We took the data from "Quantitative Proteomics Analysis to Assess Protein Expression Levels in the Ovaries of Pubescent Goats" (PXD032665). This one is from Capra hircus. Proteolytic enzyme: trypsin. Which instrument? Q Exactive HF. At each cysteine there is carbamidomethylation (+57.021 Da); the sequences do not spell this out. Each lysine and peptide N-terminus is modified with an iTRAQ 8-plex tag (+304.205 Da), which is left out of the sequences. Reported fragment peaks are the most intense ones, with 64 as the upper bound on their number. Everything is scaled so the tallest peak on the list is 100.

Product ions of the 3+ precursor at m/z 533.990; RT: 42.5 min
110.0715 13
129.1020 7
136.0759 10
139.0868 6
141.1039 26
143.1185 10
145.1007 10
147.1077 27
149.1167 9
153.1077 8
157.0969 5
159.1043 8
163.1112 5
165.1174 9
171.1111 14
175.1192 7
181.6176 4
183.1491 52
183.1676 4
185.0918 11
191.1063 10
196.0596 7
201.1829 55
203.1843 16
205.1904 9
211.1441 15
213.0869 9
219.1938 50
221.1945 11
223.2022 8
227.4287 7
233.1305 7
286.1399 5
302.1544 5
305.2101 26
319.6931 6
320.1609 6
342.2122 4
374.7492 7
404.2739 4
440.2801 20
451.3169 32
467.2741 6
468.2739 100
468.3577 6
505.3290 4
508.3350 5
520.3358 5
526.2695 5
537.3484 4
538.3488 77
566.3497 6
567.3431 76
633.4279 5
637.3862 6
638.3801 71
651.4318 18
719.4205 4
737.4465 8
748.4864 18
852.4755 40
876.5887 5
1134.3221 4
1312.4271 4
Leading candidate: YVAVDPLSK (confidence 99%)
Modified residues: only the fixed ones | Molecular formula: C60[13C]14H122N16[15N]2O20 | Monoisotopic mass: 1598.9493 Da | Intensity explained: 60% | Cleavages seen: 8 of 8 | Precursor neutral mass: 1598.948 Da | Order taken from the database: none
Peak annotations: 136.0759 (imm. Y), 143.1185 (internal-VA-CO), 171.1111 (internal-VA), 183.1491 (internal-PL-CO), 185.0918 (internal-DP-CO), 211.1441 (internal-PL), 213.0869 (internal-DP), 286.1399 (internal-AVD), 305.2101 (cleaved tag), 374.7492 (y4++), 440.2801 (a1), 451.3169 (y1), 468.2739 (b1), 520.3358 (y2-H2O), 538.3488 (y2), 567.3431 (b2), 633.4279 (y3-H2O), 638.3801 (b3), 651.4318 (y3), 737.4465 (b4), 748.4864 (y4), 852.4755 (b5)